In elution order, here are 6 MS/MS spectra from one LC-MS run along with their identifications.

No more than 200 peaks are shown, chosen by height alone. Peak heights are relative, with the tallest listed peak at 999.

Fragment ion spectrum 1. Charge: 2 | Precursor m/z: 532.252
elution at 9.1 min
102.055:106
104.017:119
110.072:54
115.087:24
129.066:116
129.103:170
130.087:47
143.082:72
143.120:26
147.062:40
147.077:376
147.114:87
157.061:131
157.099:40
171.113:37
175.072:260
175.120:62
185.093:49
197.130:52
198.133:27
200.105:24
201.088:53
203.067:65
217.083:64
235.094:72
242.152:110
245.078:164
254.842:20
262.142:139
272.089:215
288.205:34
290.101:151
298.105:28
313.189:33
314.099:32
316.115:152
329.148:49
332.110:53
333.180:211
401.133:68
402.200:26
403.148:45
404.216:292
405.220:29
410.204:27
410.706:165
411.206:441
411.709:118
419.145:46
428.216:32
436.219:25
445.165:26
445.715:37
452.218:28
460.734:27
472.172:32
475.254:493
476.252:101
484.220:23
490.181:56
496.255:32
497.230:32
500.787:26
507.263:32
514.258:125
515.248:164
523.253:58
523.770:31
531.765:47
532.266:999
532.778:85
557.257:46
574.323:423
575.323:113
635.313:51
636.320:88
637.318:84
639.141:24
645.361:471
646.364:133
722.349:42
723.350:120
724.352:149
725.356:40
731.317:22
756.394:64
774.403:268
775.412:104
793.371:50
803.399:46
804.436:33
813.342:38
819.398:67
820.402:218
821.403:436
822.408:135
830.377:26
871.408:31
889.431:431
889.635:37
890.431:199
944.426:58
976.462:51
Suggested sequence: SSDEAVAAADK
Posterior probability: 99%
Labelled peaks: y5 at 475.254, y7 at 645.361, y9 at 889.431, y6 at 574.323, a2 at 147.077, y4 at 404.216, y8 at 774.403, b2 at 175.072, b3-H2O at 272.089, y3 at 333.180, y9+i at 890.431, y1-H2O at 129.103, internal-DE at 245.078, internal-DEA at 316.115, b3 at 290.101, y2 at 262.142, y7+i at 646.364, b2-H2O at 157.061, y6+i at 575.323, imm E at 102.055, y8+i at 775.412, y1 at 147.114, b4-H2O at 401.133, internal-SD at 203.067, y8-H2O at 756.394, internal-DE-CO at 217.083, precursor-H2O(2+) at 523.253, b5 at 490.181, internal-SDE at 332.110, internal-EA at 201.088, y10 at 976.462, internal-AAAD at 329.148, y1-NH3 at 130.087, b4 at 419.145, internal-SDEA at 403.148, internal-AV at 171.113, internal-AVAA at 313.189, b5-H2O at 472.172, internal-SDE-H2O at 314.099, y4+i at 405.220, internal-DEA-H2O at 298.105, internal-AV-CO at 143.120, y9-H2O(2+) at 436.219, b8 at 731.317
Further peaks fit a co-eluting peptide: AAVPSGASTGSR [z=2] - b2 at 143.082, y1 at 175.120, b3 at 242.152, y7 at 635.313, y8 at 722.349, y9 at 819.398

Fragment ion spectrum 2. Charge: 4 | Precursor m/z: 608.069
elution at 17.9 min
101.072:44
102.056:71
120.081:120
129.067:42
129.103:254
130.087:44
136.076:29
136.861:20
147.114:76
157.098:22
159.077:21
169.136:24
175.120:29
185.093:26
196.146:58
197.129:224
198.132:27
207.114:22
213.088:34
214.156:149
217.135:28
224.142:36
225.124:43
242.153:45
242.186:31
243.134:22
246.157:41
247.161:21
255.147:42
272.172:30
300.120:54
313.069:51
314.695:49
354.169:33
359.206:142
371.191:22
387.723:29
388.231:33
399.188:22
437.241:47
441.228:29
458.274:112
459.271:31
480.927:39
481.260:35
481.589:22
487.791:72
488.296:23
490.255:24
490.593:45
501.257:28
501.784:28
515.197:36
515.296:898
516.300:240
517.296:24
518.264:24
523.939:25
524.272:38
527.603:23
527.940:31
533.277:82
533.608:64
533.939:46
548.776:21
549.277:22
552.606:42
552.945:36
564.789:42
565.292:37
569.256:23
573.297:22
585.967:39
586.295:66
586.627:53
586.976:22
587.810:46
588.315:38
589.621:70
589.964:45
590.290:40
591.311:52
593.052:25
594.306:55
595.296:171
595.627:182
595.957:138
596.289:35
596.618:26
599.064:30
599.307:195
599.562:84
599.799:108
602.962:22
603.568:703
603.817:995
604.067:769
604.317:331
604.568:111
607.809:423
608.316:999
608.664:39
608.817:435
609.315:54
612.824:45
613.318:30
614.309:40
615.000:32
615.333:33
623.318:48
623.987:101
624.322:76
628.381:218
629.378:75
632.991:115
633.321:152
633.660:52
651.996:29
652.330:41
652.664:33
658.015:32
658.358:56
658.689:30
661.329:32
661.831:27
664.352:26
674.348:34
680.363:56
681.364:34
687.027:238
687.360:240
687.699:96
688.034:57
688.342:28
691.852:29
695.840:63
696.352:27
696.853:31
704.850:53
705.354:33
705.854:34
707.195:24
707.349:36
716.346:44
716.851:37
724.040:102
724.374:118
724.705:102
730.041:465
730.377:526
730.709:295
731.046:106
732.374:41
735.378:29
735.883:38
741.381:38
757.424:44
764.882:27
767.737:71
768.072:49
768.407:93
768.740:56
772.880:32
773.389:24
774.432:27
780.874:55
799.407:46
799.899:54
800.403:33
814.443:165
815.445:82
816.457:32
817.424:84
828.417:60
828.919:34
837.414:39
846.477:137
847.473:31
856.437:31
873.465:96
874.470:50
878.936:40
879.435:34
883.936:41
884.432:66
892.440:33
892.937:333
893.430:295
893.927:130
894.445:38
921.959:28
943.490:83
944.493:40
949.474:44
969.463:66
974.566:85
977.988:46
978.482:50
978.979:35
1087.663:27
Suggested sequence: QIESEAKRGDKPFEGEIGVSPR
Posterior probability: 99%
Labelled peaks: precursor-NH3(4+) at 603.817, y5 at 515.296, precursor-NH3(4+)+i at 604.067, precursor-H2O(4+) at 603.568, y20(3+)+i at 730.377, y20(3+) at 730.041, b16-NH3(2+) at 892.937, precursor-NH3(4+)+2i at 604.317, y20(3+)+2i at 730.709, b16-NH3(2+)+i at 893.430, internal-GV-CO at 129.103, y5+i at 516.300, y19(3+)+i at 687.360, y19(3+) at 687.027, y6 at 628.381, y8 at 814.443, a2 at 214.156, y3 at 359.206, b16-NH3(2+)+2i at 893.927, imm F at 120.081, y4 at 458.274, precursor-NH3(4+)+3i at 604.568, y20(3+)+3i at 731.046, y19(3+)+2i at 687.699, y21(3+)+2i at 768.407, y9 at 943.490, y8+i at 815.445, y21(3+) at 767.737, imm E at 102.056, b15-NH3(2+) at 828.417, y19(3+)+3i at 688.034, y21(3+)+3i at 768.740, y12(2+) at 658.358, y11(2+) at 594.306, b14-NH3(2+) at 799.899, b18-NH3(2+)+i at 978.482, y21(3+)+i at 768.072, y6(2+) at 314.695, b18-NH3(2+) at 977.988, b14-H2O(2+) at 799.407, b11-H2O(2+) at 612.824, b2 at 242.153, a1 at 101.072, y7 at 757.424, b17-NH3(2+) at 949.474, b2-NH3 at 225.124, y2-NH3 at 255.147, y9+i at 944.493, b13-NH3(2+)+i at 735.883, y13-NH3(2+) at 707.349, b2-H2O at 224.142, b18-NH3(2+)+2i at 978.979, b15-NH3(2+)+i at 828.919, b14-NH3(2+)+i at 800.403, b16-H2O(2+) at 892.440, y17(3+)+i at 615.333, b3-NH3 at 354.169, y18(3+) at 658.015, y17(3+) at 615.000, y2 at 272.172, b11-NH3(2+) at 613.318, b13-NH3(2+) at 735.378, y1 at 175.120, internal-SP at 185.093, b5-H2O at 569.256, b10-H2O(2+)+i at 549.277, internal-IE at 243.134, b3 at 371.191, internal-GV at 157.098, b10-H2O(2+) at 548.776

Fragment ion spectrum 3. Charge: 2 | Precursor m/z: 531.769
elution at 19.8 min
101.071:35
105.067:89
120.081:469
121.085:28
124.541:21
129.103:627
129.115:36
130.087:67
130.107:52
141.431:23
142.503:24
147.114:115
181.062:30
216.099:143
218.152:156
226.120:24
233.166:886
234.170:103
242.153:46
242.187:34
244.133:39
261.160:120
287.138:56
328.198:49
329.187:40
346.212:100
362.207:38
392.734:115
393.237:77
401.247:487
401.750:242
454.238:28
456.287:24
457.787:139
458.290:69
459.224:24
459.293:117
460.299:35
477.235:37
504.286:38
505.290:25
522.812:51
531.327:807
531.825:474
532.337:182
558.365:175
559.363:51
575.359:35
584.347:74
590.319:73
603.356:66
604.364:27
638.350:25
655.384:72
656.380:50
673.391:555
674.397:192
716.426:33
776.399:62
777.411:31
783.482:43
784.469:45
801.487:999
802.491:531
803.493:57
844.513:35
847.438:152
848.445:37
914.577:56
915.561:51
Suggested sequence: SQAWLDTNK
Posterior probability: 90%
Labelled peaks: y1-H2O at 129.103, y7 at 847.438, b2 at 216.099, y2 at 261.160, y1 at 147.114, y5 at 590.319, y1-NH3 at 130.087, y6 at 776.399, b3 at 287.138, y1-H2O+i at 130.107, y2-NH3 at 244.133, y3 at 362.207, y4 at 477.235, y7+i at 848.445, imm Q at 101.071, y4-H2O at 459.224
Further peaks fit a co-eluting peptide: FIKDVLQAK [z=2] - y2 at 218.152, y3 at 346.212, y4 at 459.293, b4 at 504.286, y5 at 558.365, b5 at 603.356, y6 at 673.391, y7 at 801.487, y8 at 914.577

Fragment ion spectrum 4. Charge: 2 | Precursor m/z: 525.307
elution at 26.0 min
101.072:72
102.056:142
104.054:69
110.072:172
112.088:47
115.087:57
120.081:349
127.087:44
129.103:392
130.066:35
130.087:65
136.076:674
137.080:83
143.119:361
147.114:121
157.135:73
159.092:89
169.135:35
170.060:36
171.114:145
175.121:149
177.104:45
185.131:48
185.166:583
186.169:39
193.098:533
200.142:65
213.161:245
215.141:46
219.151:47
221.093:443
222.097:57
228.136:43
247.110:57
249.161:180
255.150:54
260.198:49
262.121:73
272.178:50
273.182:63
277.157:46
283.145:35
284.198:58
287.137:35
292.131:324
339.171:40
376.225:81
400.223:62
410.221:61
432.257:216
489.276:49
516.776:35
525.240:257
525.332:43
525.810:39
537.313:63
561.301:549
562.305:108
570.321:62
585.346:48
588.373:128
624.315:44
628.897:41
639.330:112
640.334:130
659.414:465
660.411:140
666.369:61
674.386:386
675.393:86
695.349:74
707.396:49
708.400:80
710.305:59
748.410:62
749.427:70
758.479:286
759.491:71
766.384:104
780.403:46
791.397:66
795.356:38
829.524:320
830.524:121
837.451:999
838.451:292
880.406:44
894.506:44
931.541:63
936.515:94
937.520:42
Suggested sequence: LVYIEGSIR
Posterior probability: 99%
Labelled peaks: y7 at 837.451, imm Y at 136.076, a2 at 185.166, y5 at 561.301, y6 at 674.386, y7+i at 838.451, b2 at 213.161, y4 at 432.257, y1 at 175.121, imm E at 102.056, y5+i at 562.305, y8 at 936.515, y6+i at 675.393, imm Y+i at 137.080, b3 at 376.225, y7-H2O(2+) at 410.221, imm R-NH3 at 112.088, y8+i at 937.520, a2+i at 186.169

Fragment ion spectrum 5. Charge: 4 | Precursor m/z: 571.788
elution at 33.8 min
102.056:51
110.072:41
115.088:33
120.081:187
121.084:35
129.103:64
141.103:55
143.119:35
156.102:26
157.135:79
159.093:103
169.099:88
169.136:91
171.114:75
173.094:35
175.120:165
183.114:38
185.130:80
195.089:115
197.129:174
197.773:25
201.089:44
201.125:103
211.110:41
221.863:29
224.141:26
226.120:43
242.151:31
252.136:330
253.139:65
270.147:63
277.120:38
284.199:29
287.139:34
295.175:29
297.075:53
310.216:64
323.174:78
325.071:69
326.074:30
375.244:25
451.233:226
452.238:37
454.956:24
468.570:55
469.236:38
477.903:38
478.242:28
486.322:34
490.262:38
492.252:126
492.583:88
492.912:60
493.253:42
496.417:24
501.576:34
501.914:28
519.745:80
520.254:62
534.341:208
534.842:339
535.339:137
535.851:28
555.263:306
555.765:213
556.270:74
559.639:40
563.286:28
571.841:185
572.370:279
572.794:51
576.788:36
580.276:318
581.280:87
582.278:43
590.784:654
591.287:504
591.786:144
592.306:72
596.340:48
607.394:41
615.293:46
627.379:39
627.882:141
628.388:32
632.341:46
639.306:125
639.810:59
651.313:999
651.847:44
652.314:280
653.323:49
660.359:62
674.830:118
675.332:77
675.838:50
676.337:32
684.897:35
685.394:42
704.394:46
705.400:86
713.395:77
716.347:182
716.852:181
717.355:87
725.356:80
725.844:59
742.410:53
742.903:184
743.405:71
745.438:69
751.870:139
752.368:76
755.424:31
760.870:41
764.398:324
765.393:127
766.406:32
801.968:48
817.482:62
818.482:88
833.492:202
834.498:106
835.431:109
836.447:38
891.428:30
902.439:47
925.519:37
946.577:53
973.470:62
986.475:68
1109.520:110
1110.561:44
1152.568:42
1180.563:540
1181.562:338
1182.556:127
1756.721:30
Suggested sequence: GHYTRFEFAAPATAIAEFER
Posterior probability: 99%
Labelled peaks: y5 at 651.313, b10(2+) at 590.784, b10 at 1180.563, b10(2+)+i at 591.287, b10+i at 1181.562, internal-PAT-H2O at 252.136, y6 at 764.398, y4 at 580.276, b9(2+) at 555.263, y5+i at 652.314, y3 at 451.233, b9(2+)+i at 555.765, imm F at 120.081, b13-H2O(2+) at 716.347, b13-H2O(2+)+i at 716.852, y1 at 175.120, b10(2+)+2i at 591.786, b14-H2O(2+) at 751.870, b10+2i at 1182.556, b11(2+) at 639.306, b12(2+) at 674.830, b2 at 195.089, b9 at 1109.520, y7 at 835.431, internal-AP at 169.099, b13-H2O(2+)+2i at 717.355, y4+i at 581.280, internal-AI at 185.130, b13(2+) at 725.356, b8(2+) at 519.745, internal-AI-CO at 157.135, b12(2+)+i at 675.332, b14-H2O(2+)+i at 752.368, b9(2+)+2i at 556.270, internal-PAT-H2O+i at 253.139, internal-PAT at 270.147, b11(2+)+i at 639.810, internal-AP-CO at 141.103, imm E at 102.056, b12(2+)+2i at 675.838, y5+2i at 653.323, internal-AE at 201.089, y4+2i at 582.278, y3(2+) at 226.120, a10 at 1152.568, b14(2+) at 760.870, imm H at 110.072, internal-FE at 277.120, y3+i at 452.238, internal-AT at 173.094, imm F+i at 121.084, y2-NH3 at 287.139, b12(2+)+3i at 676.337, b7 at 891.428

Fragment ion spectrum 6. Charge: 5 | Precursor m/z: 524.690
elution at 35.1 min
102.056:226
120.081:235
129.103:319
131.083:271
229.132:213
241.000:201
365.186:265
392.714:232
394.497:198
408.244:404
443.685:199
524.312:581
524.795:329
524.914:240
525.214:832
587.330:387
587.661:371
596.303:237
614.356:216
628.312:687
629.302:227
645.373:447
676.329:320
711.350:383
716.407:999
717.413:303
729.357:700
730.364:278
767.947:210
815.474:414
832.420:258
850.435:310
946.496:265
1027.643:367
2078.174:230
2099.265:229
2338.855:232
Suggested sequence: IREDNTIENGLHLWIVADNIRK
Posterior probability: 90%
Labelled peaks: y6 at 716.407, b6 at 729.357, b5 at 628.312, y5 at 645.373, y7 at 815.474, y7(2+) at 408.244, b6-H2O at 711.350, y1-H2O at 129.103, y6+i at 717.413, b6+i at 730.364, b6(2+) at 365.186, imm E at 102.056, y10(2+) at 614.356, y13(2+) at 767.947

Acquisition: Sample conditions: material: cells; genotype: wild type; treatment: electron donor: methanol; dose: 20 mM; medium: sulfate basal medium with cobalt and vitamin B12; time: mid-exponential phase. Protein digestion was performed with trypsin. Fragmentation: HCD; instrument: Orbitrap Exploris 480.